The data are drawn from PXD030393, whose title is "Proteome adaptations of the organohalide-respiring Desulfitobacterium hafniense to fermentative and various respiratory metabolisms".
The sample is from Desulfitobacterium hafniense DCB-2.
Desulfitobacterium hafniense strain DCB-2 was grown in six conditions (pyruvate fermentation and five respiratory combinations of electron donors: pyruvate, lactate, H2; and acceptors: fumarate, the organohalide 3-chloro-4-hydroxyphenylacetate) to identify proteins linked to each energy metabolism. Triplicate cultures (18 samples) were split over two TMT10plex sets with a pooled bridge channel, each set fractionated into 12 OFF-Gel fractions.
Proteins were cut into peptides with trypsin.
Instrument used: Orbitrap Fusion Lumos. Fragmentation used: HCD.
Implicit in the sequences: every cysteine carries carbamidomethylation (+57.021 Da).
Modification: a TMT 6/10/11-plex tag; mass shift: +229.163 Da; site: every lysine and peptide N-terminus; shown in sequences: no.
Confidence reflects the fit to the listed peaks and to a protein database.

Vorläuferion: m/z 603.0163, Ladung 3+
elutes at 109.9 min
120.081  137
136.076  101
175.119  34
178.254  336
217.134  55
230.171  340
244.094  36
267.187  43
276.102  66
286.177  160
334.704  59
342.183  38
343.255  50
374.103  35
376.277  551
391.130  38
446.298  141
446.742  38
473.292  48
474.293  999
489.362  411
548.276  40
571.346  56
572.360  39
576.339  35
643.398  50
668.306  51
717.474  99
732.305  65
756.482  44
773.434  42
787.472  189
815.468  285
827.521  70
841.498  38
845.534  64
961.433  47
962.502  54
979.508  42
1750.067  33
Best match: PFPPFM(ox)QDLIK - firm
Modifications: oxidation on M6 | Chemical formula: C81[13C]8H137N15[15N]2O20S | Calculated monoisotopic mass: 1806.0156 Da | Cleavages seen: 7 of 10 | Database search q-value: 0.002 | From protein: 3-isopropylmalate dehydratase small subunit (leuD, B8FUA0) | Precursor neutral mass: 1806.027 Da | Residues the ladder does not order: P1-F2, P4-F5, D8-L9
Peak labels:
120.081  137 <immonium F>
136.076  101 <unassigned>
175.119  34 <unassigned>
178.254  336 <unassigned>
217.134  55 <unassigned>
230.171  340 <intact tag>
244.094  36 <int QD>
267.187  43 <unassigned>
276.102  66 <int M(ox)Q>
286.177  160 <unassigned>
334.704  59 <unassigned>
342.183  38 <int FPP>
343.255  50 <unassigned>
374.103  35 <unassigned>
376.277  551 <y1>
391.130  38 <int M(ox)QD>
446.298  141 <a2>
446.742  38 <unassigned>
473.292  48 <unassigned>
474.293  999 <b2>
489.362  411 <y2>
548.276  40 <unassigned>
571.346  56 <b3>
572.360  39 <unassigned>
576.339  35 <unassigned>
643.398  50 <unassigned>
668.306  51 <unassigned>
717.474  99 <y4>
732.305  65 <int PPFM(ox)QD>
756.482  44 <unassigned>
773.434  42 <unassigned>
787.472  189 <a5>
815.468  285 <b5>
827.521  70 <y5-H2O>
841.498  38 <unassigned>
845.534  64 <y5>
961.433  47 <unassigned>
962.502  54 <b6>
979.508  42 <unassigned>
1750.067  33 <unassigned>